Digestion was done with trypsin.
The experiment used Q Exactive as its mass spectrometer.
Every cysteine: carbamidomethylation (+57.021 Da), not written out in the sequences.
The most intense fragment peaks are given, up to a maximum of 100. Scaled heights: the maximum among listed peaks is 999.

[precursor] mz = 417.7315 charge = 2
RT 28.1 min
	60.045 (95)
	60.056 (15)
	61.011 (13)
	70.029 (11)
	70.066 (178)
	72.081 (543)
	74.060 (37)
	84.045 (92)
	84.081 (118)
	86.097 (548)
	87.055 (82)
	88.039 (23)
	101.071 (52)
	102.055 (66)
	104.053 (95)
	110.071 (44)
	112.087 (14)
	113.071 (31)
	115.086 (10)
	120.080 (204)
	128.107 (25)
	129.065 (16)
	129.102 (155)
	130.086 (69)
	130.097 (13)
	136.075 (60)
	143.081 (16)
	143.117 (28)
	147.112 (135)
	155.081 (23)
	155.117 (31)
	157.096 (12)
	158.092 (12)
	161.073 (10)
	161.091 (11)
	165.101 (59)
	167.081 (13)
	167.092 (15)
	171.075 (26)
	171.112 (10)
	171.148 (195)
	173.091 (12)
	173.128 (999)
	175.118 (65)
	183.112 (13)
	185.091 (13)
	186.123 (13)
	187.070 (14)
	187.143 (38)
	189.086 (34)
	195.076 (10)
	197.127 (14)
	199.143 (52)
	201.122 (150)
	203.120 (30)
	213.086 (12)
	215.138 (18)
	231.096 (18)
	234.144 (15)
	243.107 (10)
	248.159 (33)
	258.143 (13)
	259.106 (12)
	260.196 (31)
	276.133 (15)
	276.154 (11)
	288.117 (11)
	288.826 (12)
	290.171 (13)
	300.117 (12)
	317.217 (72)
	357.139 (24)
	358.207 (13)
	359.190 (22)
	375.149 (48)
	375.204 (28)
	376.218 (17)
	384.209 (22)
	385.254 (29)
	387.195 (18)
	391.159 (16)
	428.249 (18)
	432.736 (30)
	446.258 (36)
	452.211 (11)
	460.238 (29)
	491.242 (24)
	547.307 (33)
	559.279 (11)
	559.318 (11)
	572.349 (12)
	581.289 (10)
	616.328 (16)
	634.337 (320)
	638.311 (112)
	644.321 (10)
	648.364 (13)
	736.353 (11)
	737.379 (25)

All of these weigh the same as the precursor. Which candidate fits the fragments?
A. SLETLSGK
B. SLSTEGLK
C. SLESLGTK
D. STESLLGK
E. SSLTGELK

Answer: B, SLSTEGLK. Match counts for b and y ions: 3 for A, 7 for B, 4 for C, 3 for D and 4 for E.

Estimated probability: 99%
Matched peaks: a2 (173.128); immonium L/I (86.097); y6 (634.337); y1-H2O (129.102); b2 (201.122); y1 (147.112); immonium K-NH3 (84.081); a1 (60.045); immonium E-H2O (84.045); y3 (317.217); y1-NH3 (130.086); immonium E (102.055); int STEG (375.149); immonium T (74.060); y4 (446.258); int ST (189.086); y5 (547.307); y2 (260.196); int GL-CO (143.117); int ST-H2O (171.075); int TE (231.096); y4-H2O (428.249); y6-H2O (616.328); int EG (187.070); b2-H2O (183.112); int TE-H2O (213.086); int TEG (288.117); int ST-CO (161.091); int GL (171.112)